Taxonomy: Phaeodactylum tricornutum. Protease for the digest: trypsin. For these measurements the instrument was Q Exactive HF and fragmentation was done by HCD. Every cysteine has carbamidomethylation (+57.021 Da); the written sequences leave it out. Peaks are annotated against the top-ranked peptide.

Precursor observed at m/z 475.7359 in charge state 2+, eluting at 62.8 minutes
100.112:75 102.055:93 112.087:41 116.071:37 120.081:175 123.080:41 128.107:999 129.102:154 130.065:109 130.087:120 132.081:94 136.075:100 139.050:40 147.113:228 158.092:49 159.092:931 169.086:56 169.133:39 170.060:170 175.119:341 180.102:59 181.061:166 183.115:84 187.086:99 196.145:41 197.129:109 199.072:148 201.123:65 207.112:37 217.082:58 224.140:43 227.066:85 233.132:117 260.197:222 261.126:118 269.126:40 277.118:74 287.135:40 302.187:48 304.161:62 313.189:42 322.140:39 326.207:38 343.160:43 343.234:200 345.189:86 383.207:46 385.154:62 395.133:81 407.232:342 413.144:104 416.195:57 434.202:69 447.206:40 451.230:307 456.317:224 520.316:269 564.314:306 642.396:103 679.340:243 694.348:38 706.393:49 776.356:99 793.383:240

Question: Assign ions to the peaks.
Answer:
y1+ +K: 147.11
y2+ +L: 260.20
y3+ +M(ox): 407.23
y4+ +L: 520.32
y5+ +W: 706.39
y1-H2O+: 129.10
y1-NH3+: 130.09
y3-CH4SO+: 343.23
y4-CH4SO+: 456.32
y5-CH4SO+: 642.40
y5-NH3++: 345.19
b2-H2O+: 227.07
b3-H2O+: 413.14
a1+: 102.06
a2+: 217.08
int(WLM(ox)): 447.21
imm W: 159.09

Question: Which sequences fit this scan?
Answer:
* EDWLM(ox)LK | confident, 99%

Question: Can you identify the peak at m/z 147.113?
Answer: That peak, m/z 147.113, is y1+: the last residue (K), charge 1+.

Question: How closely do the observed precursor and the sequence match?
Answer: By calculation the m/z is 475.7362, which means an error of -0.7 ppm.